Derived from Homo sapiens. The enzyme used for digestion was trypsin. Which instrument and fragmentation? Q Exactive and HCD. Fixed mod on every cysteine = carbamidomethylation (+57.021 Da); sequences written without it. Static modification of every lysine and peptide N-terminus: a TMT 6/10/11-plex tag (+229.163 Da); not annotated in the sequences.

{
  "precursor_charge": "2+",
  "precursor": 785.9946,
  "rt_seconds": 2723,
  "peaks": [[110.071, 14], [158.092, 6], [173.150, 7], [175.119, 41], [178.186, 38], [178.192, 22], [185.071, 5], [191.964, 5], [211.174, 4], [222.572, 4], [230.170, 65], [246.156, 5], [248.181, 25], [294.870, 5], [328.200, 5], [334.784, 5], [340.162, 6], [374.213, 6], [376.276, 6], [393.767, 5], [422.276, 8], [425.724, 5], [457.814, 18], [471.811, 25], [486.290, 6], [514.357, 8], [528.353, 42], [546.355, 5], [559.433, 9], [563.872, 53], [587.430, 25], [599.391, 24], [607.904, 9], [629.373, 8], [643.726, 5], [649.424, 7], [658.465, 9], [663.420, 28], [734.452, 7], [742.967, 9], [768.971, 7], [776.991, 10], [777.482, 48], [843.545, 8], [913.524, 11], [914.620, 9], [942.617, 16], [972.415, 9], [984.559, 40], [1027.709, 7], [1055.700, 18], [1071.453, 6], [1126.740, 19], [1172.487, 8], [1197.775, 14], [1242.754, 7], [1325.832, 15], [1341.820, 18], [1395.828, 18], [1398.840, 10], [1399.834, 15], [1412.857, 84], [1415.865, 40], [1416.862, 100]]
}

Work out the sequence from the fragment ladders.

A precursor at m/z 785.9946 with charge 2+ means a neutral mass of 1569.975 Da.

y fragments, read from the C-terminus, starting with one water and one proton (19.018):
y1 175.119: +156.101 = R
y2 246.156: +71.037 = A
y3 374.213: +128.057 = Q
y? 629.373: +255.160 = a gap that may be R + V (this step gives no order)
y? 913.524: +284.151 = a gap that may be Q + R (this step gives no order)
y? 984.559: +71.035 = A
Mass difference, last y ion to MH+: 586.42 = K(+229.16) with the terminal +229.16

Stepping through the b ions from the N-terminus, beginning from a proton (1.007):
b1 587.430: +586.423 = K(+229.16) with the terminal +229.16
b2 658.465: +71.035 = A
b4 843.545: +185.080 = a gap that may be A + N, or G + Q (this step gives no order)
b5 942.617: +99.072 = V
b6 1055.700: +113.083 = L/I
b7 1126.740: +71.040 = A
b8 1197.775: +71.035 = A
b9 1325.832: +128.057 = Q
The whole peptide (MH+ - H2O) lies 227.14 above the last b ion, matching a gap that may be A + R, or L/I + N, or Q + V (this step gives no order)

Reading, N- to C-terminus: KA[185.080 Da]VLAAQAR (unresolved stretches are given as masses). L is written for L/I.

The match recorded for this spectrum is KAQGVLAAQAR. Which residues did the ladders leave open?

Gap 185.080 -> QG (185.080)
The peptide's calculated mass is 1569.972 Da.

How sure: confident, 99%
Marked peaks: 158.092 y1-NH3, 175.119 y1, 230.170 cleaved tag, 246.156 y2, 374.213 y3, 471.811 b5++, 528.353 b6++, 559.433 a1, 563.872 b7++, 587.430 b1, 599.391 b8++, 629.373 y6, 658.465 b2, 663.420 b9++, 776.991 parent-H2O++, 777.482 parent-NH3++, 843.545 b4, 913.524 y9, 914.620 a5, 942.617 b5, 984.559 y10, 1027.709 a6, 1055.700 b6, 1126.740 b7, 1197.775 b8, 1325.832 b9